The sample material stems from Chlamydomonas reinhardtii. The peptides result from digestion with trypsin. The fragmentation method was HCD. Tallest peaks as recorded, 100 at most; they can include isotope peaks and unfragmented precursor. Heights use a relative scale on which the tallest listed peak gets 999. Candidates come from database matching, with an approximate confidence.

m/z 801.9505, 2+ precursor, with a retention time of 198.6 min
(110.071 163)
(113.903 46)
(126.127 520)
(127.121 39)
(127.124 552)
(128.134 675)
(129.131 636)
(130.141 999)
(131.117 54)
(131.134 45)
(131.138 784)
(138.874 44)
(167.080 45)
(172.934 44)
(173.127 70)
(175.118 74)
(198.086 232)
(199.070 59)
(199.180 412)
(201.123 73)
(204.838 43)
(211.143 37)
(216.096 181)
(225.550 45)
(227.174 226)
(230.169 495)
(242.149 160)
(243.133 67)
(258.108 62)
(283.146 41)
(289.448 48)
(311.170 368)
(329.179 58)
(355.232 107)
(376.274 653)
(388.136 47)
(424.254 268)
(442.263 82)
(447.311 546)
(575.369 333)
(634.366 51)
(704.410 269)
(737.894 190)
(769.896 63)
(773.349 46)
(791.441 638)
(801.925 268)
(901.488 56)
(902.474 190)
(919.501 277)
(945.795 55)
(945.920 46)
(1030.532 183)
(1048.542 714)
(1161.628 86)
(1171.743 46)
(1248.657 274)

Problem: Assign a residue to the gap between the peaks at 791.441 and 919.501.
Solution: Gap 128.060: glutamine (Q), residue mass 128.059.

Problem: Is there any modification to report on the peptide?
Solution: Yes: a TMT 6/10/11-plex tag on K12.

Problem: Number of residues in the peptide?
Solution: It has 12 residues.

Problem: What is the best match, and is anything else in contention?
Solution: ILQSIEQSEQAK[TMT6plex]
Confidence: 0.99
Lower-ranked matches: none

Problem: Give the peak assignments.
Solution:
376.27	y1
447.31	y2
575.37	y3
704.41	y4
791.44	y5
919.50	y6
1048.54	y7
1161.63	y8
1248.66	y9
227.17	b2
355.23	b3
442.26	b4
901.49	y6-H2O
902.47	y6-NH3
1030.53	y7-H2O
424.25	b4-H2O
199.18	a2
173.13	int(SI-CO)
198.09	int(QS-H2O)
201.12	int(SI)
216.10	int(QS)
242.15	int(LQ)
243.13	int(IE)
258.11	int(EQ)
311.17	int(LQS-H2O)
329.18	int(LQS)
230.17	tag ion
126.13	reporter
127.12	reporter
127.12	reporter
128.13	reporter
129.13	reporter
130.14	reporter
131.13	reporter
131.14	reporter